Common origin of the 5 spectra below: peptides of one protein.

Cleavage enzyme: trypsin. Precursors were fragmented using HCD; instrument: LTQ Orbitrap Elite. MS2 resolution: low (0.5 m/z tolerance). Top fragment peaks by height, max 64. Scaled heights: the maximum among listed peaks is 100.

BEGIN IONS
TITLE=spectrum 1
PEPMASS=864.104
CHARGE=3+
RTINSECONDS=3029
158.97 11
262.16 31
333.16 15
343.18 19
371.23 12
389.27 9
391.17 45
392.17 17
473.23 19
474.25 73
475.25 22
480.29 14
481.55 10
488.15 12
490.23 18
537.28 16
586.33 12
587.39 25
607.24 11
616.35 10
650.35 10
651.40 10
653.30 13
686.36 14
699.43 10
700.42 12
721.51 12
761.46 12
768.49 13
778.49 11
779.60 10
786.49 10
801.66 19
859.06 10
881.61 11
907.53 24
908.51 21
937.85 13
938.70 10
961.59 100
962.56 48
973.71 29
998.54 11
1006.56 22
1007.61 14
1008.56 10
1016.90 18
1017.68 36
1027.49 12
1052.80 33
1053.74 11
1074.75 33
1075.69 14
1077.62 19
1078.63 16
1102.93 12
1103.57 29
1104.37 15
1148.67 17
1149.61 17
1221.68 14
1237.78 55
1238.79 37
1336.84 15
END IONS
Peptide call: AVAESGALSIVGGGDSAAAVEQLGFADK
Confidence: confident
Close rivals: none found
Fragment ions: y2 = 262.16; y3 = 333.16; y4 = 480.29; y5 = 537.28; y6 = 650.35; y7 = 778.49; y8 = 907.53; y9 = 1006.56; y10 = 1077.62; y11 = 1148.67; b4 = 371.23; b7 = 586.33; b8 = 699.43; b9 = 786.49; b11 = 998.54; b16++ = 686.36; b23++ = 1027.49; y7-NH3 = 761.46; b10-H2O = 881.61; b9-H2O or y16++ = 768.49; y9 isotope = 1007.61

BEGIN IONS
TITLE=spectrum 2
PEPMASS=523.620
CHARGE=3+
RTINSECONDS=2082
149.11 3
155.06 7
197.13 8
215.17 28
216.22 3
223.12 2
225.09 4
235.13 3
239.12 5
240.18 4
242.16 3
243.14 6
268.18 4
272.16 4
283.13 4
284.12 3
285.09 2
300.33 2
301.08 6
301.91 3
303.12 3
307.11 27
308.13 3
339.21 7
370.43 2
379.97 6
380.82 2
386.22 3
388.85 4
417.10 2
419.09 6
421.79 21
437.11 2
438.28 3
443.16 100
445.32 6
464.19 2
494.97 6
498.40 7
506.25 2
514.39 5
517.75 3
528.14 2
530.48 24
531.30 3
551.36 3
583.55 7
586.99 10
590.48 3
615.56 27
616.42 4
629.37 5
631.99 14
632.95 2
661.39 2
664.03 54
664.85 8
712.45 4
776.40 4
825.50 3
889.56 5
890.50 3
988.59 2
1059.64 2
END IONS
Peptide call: ELPGIAVLM(ox)DKNPR
Confidence: confident
Close rivals: none found
Fragment ions: y2 = 272.16; y3 = 386.22; y4 = 514.39; y5 = 629.37; y6 = 776.40; y7 = 889.56; y7++ = 445.32; y8 = 988.59; y8++ = 494.97; y9 = 1059.64; y9++ = 530.48; y10++ = 586.99; y11++ = 615.56; y12++ = 664.03; y12+++ = 443.16; b2 = 243.14; a2 = 215.17; y7 isotope = 890.50

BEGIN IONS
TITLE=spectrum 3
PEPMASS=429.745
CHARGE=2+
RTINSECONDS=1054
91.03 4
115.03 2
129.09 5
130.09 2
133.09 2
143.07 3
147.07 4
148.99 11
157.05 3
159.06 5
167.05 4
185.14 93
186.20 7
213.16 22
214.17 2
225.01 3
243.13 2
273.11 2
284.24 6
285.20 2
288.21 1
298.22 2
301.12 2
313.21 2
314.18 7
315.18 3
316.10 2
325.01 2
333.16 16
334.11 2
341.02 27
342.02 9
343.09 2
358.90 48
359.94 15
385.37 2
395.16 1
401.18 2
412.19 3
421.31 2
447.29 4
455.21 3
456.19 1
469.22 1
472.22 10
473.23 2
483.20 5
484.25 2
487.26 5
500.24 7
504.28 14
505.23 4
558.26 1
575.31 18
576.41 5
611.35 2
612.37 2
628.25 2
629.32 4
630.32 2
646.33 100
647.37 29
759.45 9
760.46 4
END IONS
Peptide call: VIAAGNWK
Confidence: confident
Close rivals: none found
Fragment ions: y1 = 147.07; y2 = 333.16; y3 = 447.29; y4 = 504.28; y5 = 575.31; y6 = 646.33; y7 = 759.45; b2 = 213.16; b3 = 284.24; b5 = 412.19; y1-H2O = 129.09; y4-NH3 = 487.26; y6-NH3 = 629.32; a2 = 185.14; imm W = 159.06; y4 isotope = 505.23; y5 isotope = 576.41; y6-NH3 isotope = 630.32; y6 isotope = 647.37; y7 isotope = 760.46

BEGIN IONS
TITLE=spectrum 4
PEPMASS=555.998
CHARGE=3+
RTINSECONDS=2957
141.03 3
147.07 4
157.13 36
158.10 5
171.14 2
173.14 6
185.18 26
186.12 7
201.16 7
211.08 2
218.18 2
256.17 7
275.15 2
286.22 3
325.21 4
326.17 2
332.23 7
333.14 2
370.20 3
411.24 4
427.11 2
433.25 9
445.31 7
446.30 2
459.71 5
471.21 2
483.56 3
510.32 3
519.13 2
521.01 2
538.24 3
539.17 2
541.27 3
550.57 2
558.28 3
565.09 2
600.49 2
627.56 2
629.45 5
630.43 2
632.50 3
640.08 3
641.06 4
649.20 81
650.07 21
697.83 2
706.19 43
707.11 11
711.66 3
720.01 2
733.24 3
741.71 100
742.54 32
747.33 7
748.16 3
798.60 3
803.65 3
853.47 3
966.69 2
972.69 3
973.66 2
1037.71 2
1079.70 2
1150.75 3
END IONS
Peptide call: ALANPARPFVAILGGAK
Confidence: confident
Close rivals: none found
Fragment ions: y1 = 147.07; y2 = 218.18; y3 = 275.15; y4 = 332.23; y5 = 445.31; y7 = 629.45; y10 = 972.69; y12++ = 600.49; y13++ = 649.20; y13+++ = 433.25; y14++ = 706.19; y15++ = 741.71; b2 = 185.18; b3 = 256.17; b4 = 370.20; b6 = 538.24; b10 = 1037.71; y2-NH3 = 201.16; a2 = 157.13; y5 isotope = 446.30; y7 isotope = 630.43; y10 isotope = 973.66

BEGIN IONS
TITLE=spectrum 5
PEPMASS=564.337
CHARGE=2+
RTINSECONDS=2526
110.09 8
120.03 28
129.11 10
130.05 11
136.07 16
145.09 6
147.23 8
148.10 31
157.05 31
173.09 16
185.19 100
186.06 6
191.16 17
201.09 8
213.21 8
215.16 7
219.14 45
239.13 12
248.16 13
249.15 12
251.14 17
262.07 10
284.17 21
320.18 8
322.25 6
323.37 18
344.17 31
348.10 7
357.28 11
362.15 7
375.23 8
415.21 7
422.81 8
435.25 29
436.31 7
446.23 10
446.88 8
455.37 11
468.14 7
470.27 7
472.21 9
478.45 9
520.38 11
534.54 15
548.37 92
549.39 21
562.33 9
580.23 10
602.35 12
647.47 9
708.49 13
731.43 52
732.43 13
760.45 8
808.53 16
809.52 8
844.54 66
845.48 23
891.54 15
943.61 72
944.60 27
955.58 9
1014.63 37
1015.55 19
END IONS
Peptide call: IAVIENLIDK
Confidence: confident
Close rivals: none found
Fragment ions: y1 = 147.23; y2 = 262.07; y3 = 375.23; y5 = 602.35; y6 = 731.43; y7 = 844.54; y7++ = 422.81; y8 = 943.61; y9 = 1014.63; b2 = 185.19; b3 = 284.17; y1-H2O = 129.11; y1-NH3 = 130.05; y4-H2O = 470.27; a2 = 157.05; y3-H2O or y6-H2O++ = 357.28; y6 isotope = 732.43; y7 isotope = 845.48; y8 isotope = 944.60; y9 isotope = 1015.55

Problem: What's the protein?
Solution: Multifunctional fusion protein (tpiA, B8I4U5, Ruminiclostridium cellulolyticum).

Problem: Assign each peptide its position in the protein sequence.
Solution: ALANPARPFVAILGGAK (185-201), IAVIENLIDK (206-215), AVAESGALSIVGGGDSAAAVEQLGFADK (341-368), ELPGIAVLMDKNPR (387-400), VIAAGNWK (402-409).

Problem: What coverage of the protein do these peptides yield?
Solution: They cover 77 of 646 residues (12%).